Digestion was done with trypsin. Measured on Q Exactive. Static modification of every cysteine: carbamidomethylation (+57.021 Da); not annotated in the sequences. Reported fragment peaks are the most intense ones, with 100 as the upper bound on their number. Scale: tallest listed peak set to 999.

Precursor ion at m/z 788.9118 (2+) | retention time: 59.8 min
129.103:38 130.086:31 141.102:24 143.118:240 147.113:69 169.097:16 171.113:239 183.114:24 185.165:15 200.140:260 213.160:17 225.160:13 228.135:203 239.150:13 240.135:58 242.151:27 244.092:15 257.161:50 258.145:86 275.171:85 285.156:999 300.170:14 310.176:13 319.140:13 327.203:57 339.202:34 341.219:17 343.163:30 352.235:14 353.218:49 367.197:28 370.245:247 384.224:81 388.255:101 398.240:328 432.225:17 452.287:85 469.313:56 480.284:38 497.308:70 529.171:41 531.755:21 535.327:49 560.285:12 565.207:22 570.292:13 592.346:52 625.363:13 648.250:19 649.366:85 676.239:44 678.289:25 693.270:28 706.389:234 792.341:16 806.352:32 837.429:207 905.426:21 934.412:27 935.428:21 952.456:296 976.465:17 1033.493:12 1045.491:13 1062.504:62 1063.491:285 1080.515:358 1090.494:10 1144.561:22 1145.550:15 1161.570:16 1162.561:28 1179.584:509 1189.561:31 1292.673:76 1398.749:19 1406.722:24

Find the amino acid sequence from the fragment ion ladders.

Precursor neutral mass is 1575.809 Da (m/z 788.9118, charge state 2+).

The y ions, taken from the C-terminus, build up from water plus a proton (19.018):
y1 147.113: +128.095 = K
y2 275.171: +128.058 = Q
y3 388.255: +113.084 = L/I
y4 535.327: +147.072 = F
y5 592.346: +57.019 = G
y6 649.366: +57.020 = G
y7 706.389: +57.023 = G
y8 837.429: +131.040 = M
y9 952.456: +115.027 = D
y10 1080.515: +128.059 = Q
y11 1179.584: +99.069 = V
y12 1292.673: +113.089 = L/I
y13 1406.722: +114.049 = N
The gap from the last y ion to the whole peptide (MH+) is 170.09, which corresponds to maybe A + V, or G + L/I; order not shown

b series, N-terminal end first, starting from the mass of a proton (1.007):
b2 171.113: +170.106 = maybe A + V, or G + L/I; order not shown
b3 285.156: +114.043 = N
b4 398.240: +113.084 = L/I
b5 497.308: +99.068 = V
b6 625.363: +128.055 = Q
b(n) 1189.561: +564.198 = residues not identified by this step
The last b ion falls 369.24 short of MH+ minus water, which corresponds to residues not identified by this step

Result: <170.106>NLVQDMGGGFLQK, incomplete where a mass is shown. Read L as L or I.

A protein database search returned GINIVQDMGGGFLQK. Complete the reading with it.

Gap 170.106 -> GI (170.106)
The peptide's calculated mass is 1575.808 Da.

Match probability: 99%
Peak assignments:
- y(1), 147.113
- y(2), 275.171
- y(3), 388.255
- y(4), 535.327
- y(5), 592.346
- y(6), 649.366
- y(7), 706.389
- y(8), 837.429
- y(9), 952.456
- y(10), 1080.515
- y(11), 1179.584
- y(12), 1292.673
- y(13), 1406.722
- b(2), 171.113
- b(3), 285.156
- b(4), 398.240
- b(5), 497.308
- b(6), 625.363
- b(12), 1189.561
- y(1)-18, 129.103
- y(1)-17, 130.086
- y(2)-17, 258.145
- y(3)-18, 370.245
- y(9)-17, 935.428
- y(10)-18, 1062.504
- y(10)-17, 1063.491
- y(10)-18(2+), 531.755
- y(11)-18, 1161.570
- y(11)-17, 1162.561
- b(5)-17, 480.284
- a(2), 143.118
- a(3), 257.161
- a(5), 469.313
- IV-28 internal, 185.165
- IN-28 internal, 200.140
- IV internal, 213.160
- IN internal, 228.135
- LQ internal, 242.151
- QD internal, 244.092
- GGGF internal, 319.140
- NIV internal, 327.203
- INI internal, 341.219
- VQD internal, 343.163